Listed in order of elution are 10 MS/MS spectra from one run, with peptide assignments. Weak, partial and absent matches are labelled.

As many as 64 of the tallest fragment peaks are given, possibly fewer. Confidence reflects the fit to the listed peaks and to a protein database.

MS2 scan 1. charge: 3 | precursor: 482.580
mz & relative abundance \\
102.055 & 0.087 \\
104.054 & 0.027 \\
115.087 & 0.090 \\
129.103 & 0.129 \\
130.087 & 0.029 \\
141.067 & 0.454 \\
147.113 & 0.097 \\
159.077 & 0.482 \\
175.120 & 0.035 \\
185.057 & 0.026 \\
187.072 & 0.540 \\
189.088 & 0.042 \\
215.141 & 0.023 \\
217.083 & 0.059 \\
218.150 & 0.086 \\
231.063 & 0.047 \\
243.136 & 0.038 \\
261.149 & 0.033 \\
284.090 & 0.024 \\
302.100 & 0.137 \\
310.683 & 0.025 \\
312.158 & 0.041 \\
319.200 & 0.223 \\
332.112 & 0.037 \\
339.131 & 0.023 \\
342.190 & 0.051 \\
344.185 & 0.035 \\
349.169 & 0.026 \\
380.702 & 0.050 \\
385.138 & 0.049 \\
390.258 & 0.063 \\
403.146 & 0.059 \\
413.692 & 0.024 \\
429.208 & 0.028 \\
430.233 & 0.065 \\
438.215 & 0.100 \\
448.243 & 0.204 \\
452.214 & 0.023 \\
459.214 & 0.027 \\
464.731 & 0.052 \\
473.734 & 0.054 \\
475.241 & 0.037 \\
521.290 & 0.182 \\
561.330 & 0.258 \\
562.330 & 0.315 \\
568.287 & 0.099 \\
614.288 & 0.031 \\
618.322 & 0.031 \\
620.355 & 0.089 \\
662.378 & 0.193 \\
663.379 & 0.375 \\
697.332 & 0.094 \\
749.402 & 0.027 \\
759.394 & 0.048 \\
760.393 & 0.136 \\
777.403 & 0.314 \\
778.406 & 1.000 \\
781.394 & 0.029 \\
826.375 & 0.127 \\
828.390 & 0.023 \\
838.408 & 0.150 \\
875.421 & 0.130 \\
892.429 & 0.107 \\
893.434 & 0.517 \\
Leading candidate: NRAPEEEVMSKR, probability 90%
What each peak is:
mz,ion
102.055,Imm-E
104.054,Imm-M
175.120,y(1)
261.149,y(4)(2+)
310.683,y(5)(2+)
342.190,b(3)
349.169,b(6)(2+)
413.692,b(7)(2+)
521.290,y(4)
568.287,b(5)
620.355,y(5)
697.332,b(6)
749.402,y(6)
826.375,b(7)
Likely co-fragmented peptide: ADDTLETAK (2+), giving y(1) 147.113, b(2) 187.072, y(2) 218.150, b(3) 302.100, y(3) 319.200, b(4) 403.146, y(4) 448.243, y(5) 561.330, y(6) 662.378, y(7) 777.403, y(8) 892.429

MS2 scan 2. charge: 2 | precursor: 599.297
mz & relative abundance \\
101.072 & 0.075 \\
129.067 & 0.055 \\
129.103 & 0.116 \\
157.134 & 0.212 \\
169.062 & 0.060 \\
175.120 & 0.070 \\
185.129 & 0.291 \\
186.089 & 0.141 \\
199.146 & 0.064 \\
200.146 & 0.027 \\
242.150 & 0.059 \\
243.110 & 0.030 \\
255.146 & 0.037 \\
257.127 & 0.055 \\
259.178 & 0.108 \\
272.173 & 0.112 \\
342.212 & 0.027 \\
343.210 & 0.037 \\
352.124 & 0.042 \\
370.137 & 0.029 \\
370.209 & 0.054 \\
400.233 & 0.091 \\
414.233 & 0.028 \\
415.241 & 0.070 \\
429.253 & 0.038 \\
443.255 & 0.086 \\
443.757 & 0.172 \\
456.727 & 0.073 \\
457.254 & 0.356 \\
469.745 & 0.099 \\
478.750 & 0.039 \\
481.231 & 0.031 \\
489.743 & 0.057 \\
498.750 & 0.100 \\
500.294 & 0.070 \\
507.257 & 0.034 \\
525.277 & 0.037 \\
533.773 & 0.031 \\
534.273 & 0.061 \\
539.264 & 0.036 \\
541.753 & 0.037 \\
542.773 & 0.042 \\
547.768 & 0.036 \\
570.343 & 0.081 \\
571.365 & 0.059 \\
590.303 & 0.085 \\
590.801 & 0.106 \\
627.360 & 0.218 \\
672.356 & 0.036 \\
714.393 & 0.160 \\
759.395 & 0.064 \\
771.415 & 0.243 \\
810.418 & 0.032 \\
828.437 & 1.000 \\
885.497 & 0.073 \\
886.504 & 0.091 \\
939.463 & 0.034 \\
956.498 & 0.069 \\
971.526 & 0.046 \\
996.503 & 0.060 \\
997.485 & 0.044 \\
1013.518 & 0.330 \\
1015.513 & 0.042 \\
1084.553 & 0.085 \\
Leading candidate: GSNYSFGRGPR, probability 90%
What each peak is:
mz,ion
175.120,y(1)
255.146,y(2)-NH3
272.173,y(2)
672.356,y(6)-NH3
759.395,y(7)-NH3
939.463,y(8)
Likely co-fragmented peptide: LAGQGGSGLGGAPR (2+), giving b(2) 185.129, b(3) 242.150, y(3) 343.210, b(4) 370.209, y(4) 400.233, y(5) 457.254, y(7) 627.360, y(8) 714.393, y(9) 771.415, y(10) 828.437, y(12) 1013.518, y(13) 1084.553

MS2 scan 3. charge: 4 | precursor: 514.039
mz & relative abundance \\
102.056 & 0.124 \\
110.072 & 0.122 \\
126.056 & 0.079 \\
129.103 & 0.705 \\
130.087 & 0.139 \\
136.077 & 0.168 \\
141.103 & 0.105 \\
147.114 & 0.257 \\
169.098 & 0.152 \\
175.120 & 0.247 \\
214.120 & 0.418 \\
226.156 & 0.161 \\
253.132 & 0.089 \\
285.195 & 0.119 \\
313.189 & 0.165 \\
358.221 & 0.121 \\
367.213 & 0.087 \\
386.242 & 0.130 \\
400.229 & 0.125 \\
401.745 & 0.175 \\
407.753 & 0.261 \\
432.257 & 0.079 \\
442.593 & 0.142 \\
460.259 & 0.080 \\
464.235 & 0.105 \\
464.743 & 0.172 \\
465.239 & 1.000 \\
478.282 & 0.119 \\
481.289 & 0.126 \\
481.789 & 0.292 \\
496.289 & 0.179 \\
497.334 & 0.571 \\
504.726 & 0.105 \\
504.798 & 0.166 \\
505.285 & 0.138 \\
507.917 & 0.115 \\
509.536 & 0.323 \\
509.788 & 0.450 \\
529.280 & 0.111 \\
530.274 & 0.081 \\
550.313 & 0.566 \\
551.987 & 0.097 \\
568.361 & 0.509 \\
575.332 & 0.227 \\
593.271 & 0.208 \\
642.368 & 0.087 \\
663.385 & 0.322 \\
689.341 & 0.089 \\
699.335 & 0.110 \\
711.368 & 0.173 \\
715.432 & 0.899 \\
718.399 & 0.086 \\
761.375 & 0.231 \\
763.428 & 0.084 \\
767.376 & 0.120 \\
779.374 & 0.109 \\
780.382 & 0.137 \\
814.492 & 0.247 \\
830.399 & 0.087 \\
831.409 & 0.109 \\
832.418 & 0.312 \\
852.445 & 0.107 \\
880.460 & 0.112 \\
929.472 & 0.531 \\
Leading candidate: ESIAKAEPKPAEVRESIAK, probability 60%
What each peak is:
mz,ion
102.056,a(1)
129.103,y(1)-H2O
130.087,y(1)-NH3
147.114,y(1)
367.213,y(10)(3+)
401.745,y(7)(2+)
509.536,precursor-H2O(4+)
509.788,precursor-NH3(4+)
550.313,y(10)(2+)
575.332,y(16)(3+)
711.368,b(7)-H2O
718.399,y(13)-H2O(2+)

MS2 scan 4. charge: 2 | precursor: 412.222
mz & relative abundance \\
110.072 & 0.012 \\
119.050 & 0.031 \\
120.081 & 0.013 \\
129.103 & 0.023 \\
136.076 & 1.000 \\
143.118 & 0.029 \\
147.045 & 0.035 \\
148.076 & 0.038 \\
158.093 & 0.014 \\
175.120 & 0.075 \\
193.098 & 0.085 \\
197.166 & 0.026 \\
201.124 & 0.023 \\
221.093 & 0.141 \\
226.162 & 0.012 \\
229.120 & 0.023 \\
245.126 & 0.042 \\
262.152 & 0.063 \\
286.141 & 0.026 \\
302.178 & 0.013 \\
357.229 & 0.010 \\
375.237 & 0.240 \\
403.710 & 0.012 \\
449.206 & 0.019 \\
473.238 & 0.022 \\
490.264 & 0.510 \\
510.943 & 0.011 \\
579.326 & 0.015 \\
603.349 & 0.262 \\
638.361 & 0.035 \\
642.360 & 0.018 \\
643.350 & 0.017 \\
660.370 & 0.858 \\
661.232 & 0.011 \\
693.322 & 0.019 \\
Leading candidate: GYLVESR, probability 60%; alternatively YGLVESR, probability 35%
What each peak is under the best match:
mz,ion
136.076,Imm-Y
158.093,y(1)-NH3
175.120,y(1)
193.098,a(2)
201.124,int VE-CO
221.093,b(2)
229.120,int VE
245.126,y(2)-NH3
262.152,y(2)
302.178,y(5)(2+)
403.710,precursor-NH3(2+)
473.238,y(4)-NH3
490.264,y(4)
603.349,y(5)

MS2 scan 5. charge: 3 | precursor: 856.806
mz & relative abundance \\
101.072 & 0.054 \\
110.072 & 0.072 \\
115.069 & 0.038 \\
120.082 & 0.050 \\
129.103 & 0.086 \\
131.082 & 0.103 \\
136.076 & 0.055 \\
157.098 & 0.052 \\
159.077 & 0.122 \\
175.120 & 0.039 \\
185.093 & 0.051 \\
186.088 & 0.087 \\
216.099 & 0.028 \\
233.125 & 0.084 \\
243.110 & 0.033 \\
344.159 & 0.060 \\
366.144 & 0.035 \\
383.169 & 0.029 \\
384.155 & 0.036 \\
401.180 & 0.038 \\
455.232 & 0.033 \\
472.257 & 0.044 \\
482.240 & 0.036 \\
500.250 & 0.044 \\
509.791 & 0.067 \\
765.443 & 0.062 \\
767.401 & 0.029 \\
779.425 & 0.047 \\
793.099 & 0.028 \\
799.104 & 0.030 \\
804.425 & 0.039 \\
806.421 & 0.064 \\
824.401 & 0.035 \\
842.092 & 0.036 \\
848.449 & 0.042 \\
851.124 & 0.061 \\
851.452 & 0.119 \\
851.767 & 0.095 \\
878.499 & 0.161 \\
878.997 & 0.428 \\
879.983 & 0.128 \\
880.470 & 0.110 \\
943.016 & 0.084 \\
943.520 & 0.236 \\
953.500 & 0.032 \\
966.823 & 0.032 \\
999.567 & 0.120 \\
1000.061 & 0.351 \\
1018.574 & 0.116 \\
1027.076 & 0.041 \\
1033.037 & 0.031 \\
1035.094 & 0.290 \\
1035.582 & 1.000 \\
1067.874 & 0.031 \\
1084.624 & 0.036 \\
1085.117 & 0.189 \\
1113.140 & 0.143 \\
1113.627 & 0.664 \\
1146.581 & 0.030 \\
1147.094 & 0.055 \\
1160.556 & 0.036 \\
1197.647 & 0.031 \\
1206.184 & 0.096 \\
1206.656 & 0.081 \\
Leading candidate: SAGQGVALEPELREIPYGKGEVLR, probability 90%
What each peak is:
mz,ion
101.072,Imm-Q
131.082,a(2)
136.076,Imm-Y
159.077,b(2)
175.120,y(1)
216.099,b(3)
243.110,int GQG
344.159,b(4)
383.169,b(5)-H2O
384.155,b(5)-NH3
401.180,b(5)
472.257,a(6)
482.240,b(6)-H2O
500.250,b(6)
509.791,y(9)(2+)
765.443,y(13)(2+)
767.401,b(15)-NH3(2+)
851.124,precursor-NH3(3+)
851.452,precursor-NH3(3+)+i
878.499,y(15)(2+)
943.016,y(16)(2+)
999.567,y(17)(2+)
1018.574,y(9)
1035.094,y(18)(2+)
1084.624,y(19)(2+)
1113.140,y(20)(2+)
1197.647,b(23)(2+)

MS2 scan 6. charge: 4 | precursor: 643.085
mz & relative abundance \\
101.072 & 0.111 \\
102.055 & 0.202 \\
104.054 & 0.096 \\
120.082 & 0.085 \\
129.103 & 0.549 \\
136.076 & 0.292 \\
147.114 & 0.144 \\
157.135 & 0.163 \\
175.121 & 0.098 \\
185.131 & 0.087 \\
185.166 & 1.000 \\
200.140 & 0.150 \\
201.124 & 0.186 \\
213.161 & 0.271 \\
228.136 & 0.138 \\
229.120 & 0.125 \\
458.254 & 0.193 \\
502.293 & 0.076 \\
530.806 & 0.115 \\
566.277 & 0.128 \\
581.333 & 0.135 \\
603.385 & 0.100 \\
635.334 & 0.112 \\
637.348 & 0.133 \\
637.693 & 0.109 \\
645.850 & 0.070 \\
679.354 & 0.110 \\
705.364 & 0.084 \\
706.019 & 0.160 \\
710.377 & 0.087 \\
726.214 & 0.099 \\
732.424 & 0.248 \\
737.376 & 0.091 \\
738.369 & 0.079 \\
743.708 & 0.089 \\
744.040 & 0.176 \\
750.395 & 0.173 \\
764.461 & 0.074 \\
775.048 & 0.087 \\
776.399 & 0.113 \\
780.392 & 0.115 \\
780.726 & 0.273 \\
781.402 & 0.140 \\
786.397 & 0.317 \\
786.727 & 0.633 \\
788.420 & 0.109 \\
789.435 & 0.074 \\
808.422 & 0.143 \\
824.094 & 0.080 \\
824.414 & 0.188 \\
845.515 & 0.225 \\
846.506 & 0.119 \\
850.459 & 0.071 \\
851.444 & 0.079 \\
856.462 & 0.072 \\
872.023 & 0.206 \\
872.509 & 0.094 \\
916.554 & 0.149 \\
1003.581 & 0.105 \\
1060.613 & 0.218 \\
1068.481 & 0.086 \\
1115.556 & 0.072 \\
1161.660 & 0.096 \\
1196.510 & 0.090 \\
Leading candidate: VIQDMRIYMEETGSALEEAKKK, probability 99%
What each peak is:
mz,ion
101.072,Imm-Q
102.055,Imm-E
104.054,Imm-M
129.103,y(1)-H2O
136.076,Imm-Y
147.114,y(1)
157.135,int AL-CO
185.131,int AL
185.166,a(2)
200.140,int AK
213.161,b(2)
502.293,y(9)(2+)
530.806,y(10)(2+)
581.333,y(11)(2+)
603.385,y(5)
637.348,y(12)-NH3(2+)
645.850,y(12)(2+)
705.364,y(18)(3+)
710.377,y(13)(2+)
732.424,y(6)
743.708,y(19)(3+)
744.040,y(19)(3+)+i
786.397,y(20)(3+)
786.727,y(20)(3+)+i
808.422,b(21)(3+)
824.094,y(21)(3+)
845.515,y(7)
856.462,b(7)
916.554,y(8)
1003.581,y(9)
1060.613,y(10)
1161.660,y(11)

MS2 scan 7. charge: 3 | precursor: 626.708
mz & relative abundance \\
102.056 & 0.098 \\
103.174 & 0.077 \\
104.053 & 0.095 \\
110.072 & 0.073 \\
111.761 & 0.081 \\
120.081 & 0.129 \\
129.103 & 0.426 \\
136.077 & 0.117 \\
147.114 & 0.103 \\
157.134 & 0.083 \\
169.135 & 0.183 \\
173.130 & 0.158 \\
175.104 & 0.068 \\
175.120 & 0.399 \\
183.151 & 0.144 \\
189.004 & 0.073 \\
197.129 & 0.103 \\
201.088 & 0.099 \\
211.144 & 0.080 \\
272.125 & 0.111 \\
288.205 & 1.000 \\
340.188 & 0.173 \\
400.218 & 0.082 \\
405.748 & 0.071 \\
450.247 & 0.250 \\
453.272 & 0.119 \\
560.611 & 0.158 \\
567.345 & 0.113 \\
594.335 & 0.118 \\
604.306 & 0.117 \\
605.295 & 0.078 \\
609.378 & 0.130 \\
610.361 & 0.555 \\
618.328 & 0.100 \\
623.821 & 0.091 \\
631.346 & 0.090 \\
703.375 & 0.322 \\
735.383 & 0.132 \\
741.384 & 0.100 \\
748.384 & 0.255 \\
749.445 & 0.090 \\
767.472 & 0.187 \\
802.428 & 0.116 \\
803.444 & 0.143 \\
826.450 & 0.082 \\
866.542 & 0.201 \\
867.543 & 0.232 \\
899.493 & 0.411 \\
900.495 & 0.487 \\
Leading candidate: IKDIVPTVLPVVEAQEK, probability 90%
What each peak is:
mz,ion
102.056,Imm-E
129.103,y(1)-H2O
147.114,y(1)
340.188,b(3)-NH3
450.247,y(8)(2+)
453.272,b(4)-NH3
604.306,y(5)
703.375,y(6)
767.472,b(7)
802.428,y(7)
866.542,b(8)
899.493,y(8)

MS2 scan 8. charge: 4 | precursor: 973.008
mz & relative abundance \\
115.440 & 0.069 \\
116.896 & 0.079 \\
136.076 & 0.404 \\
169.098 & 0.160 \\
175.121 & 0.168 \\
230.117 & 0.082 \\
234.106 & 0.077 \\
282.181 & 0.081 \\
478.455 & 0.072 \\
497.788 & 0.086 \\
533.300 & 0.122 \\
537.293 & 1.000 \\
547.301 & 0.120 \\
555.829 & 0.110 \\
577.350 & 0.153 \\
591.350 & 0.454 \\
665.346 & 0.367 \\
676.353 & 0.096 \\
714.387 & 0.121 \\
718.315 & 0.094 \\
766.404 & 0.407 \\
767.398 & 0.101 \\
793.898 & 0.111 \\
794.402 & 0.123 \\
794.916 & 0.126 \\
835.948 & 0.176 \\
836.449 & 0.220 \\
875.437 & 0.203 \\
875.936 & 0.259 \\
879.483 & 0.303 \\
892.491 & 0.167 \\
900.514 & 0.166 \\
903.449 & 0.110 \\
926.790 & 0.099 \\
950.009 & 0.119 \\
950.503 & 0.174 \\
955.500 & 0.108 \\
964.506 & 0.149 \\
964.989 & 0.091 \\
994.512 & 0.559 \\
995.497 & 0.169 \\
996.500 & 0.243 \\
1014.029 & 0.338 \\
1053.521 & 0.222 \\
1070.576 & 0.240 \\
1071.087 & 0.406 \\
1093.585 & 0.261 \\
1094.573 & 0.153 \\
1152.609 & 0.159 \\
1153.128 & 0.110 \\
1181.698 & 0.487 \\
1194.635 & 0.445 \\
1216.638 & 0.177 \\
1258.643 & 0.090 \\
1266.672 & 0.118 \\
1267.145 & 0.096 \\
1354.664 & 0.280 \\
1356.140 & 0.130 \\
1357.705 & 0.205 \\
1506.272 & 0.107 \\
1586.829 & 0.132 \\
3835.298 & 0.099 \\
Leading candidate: APITKDKTLNVPDYNLDQLYGATYTVDLTQPAGHR, probability 99%
What each peak is:
mz,ion
136.076,Imm-Y
169.098,b(2)
175.121,y(1)
230.117,int TQ
282.181,b(3)
533.300,b(10)-NH3(2+)
537.293,y(5)
547.301,y(10)(2+)
591.350,b(11)(2+)
665.346,y(6)
676.353,b(18)(3+)
718.315,int PDYNLD
766.404,y(7)
793.898,y(15)(2+)
794.402,y(15)(2+)+i
835.948,b(15)(2+)
836.449,b(15)(2+)+i
875.437,y(16)(2+)
875.936,y(16)(2+)+i
879.483,y(8)
892.491,b(16)(2+)
903.449,y(24)(3+)
950.009,b(17)(2+)
950.503,b(17)(2+)+i
994.512,y(9)
1014.029,b(18)(2+)
1053.521,y(19)(2+)
1070.576,b(19)(2+)
1071.087,b(19)(2+)+i
1093.585,y(10)
1181.698,b(11)
1194.635,y(11)
1266.672,b(23)(2+)
1354.664,y(24)(2+)
1357.705,y(12)
1586.829,y(15)

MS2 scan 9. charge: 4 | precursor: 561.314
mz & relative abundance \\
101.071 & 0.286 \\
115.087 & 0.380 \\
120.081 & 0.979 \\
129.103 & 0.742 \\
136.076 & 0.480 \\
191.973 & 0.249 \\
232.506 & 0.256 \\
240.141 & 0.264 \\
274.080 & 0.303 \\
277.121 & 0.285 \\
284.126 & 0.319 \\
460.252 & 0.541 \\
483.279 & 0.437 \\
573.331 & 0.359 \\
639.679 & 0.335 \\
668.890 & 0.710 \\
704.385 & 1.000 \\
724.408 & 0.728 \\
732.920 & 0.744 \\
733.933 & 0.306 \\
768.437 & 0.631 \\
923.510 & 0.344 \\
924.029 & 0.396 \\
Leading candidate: IPGEPAAAAQELVRLLHEEAK, probability 60%
What each peak is:
mz,ion
101.071,Imm-Q
129.103,y(1)-H2O
284.126,int PGE
668.890,y(11)(2+)
724.408,y(12)-NH3(2+)
732.920,y(12)(2+)
768.437,y(13)(2+)
923.510,y(17)(2+)

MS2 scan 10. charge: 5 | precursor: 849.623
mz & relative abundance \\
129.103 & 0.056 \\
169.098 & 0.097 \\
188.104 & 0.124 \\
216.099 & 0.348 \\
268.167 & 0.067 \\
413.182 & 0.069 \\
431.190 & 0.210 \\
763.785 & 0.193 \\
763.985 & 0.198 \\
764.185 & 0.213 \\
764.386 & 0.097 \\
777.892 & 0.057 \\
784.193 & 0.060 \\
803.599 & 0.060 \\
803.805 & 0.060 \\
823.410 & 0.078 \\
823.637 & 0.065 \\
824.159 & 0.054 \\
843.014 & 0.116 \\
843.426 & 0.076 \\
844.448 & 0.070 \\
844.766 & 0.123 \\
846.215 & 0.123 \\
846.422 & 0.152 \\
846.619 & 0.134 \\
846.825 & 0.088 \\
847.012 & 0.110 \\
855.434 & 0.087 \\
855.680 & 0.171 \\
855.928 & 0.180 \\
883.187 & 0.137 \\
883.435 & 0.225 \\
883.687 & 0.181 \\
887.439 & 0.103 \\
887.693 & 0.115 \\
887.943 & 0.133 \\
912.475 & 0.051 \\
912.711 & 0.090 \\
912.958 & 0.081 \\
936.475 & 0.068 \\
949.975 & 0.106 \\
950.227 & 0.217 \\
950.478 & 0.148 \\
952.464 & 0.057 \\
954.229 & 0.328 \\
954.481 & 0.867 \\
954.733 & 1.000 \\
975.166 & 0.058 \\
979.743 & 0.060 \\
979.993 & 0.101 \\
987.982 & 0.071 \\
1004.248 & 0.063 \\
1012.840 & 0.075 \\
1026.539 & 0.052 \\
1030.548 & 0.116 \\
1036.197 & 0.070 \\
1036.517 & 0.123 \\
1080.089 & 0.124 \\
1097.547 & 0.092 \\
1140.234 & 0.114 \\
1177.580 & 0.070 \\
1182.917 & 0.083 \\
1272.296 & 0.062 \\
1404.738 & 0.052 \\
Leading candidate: NTNTPAVQGAGQALDQFKWEIANGMGVQLGGDRTSRENGR, probability 60%
What each peak is:
mz,ion
188.104,a(2)
216.099,b(2)
268.167,int PAV
413.182,b(4)-H2O
431.190,b(4)
764.386,y(14)-NH3(2+)
846.215,precursor-NH3(5+)
846.422,precursor-NH3(5+)+i
846.619,precursor-NH3(5+)+2i
846.825,precursor-NH3(5+)+3i
855.434,a(9)
883.435,b(9)
912.958,b(18)-NH3(2+)
952.464,y(18)(2+)
954.481,b(10)
987.982,y(19)(2+)
1097.547,y(30)(3+)
1140.234,y(32)(3+)
1182.917,y(33)(3+)

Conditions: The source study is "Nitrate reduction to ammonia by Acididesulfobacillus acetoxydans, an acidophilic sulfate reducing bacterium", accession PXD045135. In terms of species, the sample is from Acididesulfobacillus acetoxydans. The sample: strain: DSM 29876; material: cells; medium: anoxic basal medium with glycerol and yeast extract; time: mid-exponential phase; treatment: sulfate as electron acceptor (20 mM sulfate). Cleaved with trypsin. Spectra from Orbitrap Exploris 480, fragmentation method HCD.